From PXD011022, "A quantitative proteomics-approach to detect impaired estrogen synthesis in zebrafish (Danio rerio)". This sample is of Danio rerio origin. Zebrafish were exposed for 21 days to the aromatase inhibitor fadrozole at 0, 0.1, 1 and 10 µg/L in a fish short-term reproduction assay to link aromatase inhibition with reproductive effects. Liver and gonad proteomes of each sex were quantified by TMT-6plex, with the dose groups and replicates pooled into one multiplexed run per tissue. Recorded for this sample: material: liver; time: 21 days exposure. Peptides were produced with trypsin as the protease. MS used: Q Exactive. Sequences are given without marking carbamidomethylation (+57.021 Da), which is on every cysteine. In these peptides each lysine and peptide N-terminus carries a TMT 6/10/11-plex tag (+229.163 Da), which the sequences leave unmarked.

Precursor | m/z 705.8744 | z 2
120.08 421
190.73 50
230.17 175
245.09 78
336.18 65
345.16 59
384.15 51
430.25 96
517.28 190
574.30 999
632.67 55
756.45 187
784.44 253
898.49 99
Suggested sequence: EASGPINFTVF (99%)
Modifications: only the fixed ones
Chemical formula: C63[13C]4H100N13[15N]O19
Theoretical neutral mass: 1409.7394 Da
Precursor error: -3.6 ppm
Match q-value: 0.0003
Observed mass: 1409.734 Da
Cleavage: one end was not made by the enzyme
Stretches of unproven order: E1-A2, P5-I6, F8-F11
Annotated peaks: b2 430.25 | b3 517.28 | b4 574.30 | b6 784.44 | b7 898.49 | a6 756.45 | imm(F) 120.08 | intact tag 230.17